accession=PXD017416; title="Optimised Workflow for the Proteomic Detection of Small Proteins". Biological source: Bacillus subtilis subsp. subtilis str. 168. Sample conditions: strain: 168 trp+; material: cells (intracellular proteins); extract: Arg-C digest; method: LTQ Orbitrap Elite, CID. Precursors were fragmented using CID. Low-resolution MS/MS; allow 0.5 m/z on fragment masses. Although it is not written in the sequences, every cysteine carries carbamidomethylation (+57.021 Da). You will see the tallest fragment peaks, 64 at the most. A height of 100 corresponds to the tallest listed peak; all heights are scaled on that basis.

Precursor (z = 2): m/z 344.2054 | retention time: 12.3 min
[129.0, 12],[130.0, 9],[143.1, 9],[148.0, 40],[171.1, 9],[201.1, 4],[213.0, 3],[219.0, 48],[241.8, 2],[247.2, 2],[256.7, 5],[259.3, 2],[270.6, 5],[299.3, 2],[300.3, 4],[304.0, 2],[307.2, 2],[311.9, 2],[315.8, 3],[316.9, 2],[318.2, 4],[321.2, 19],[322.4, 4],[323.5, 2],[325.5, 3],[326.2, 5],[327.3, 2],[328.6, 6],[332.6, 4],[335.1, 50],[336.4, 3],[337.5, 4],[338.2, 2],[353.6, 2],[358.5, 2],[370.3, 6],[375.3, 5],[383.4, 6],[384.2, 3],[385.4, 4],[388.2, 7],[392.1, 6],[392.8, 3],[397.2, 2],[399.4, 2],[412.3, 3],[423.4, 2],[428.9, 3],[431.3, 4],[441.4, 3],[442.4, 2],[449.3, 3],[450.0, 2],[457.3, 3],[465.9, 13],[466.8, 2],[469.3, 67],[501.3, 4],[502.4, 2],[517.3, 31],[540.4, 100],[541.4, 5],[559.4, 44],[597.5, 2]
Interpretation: KGLAVEA
Certainty: favoured, 75%
Could also be: AVEAVAK (outside chance, 15%)
More than one peptide fits the precursor and some of the fragments.
Peak identities (top candidate): 201.1 is y2-H2O | 219.0 is y2 | 299.3 is b3 | 318.2 is y3 | 335.1 is precursor-H2O 2+ | 370.3 is b4 | 469.3 is b5 | 559.4 is y6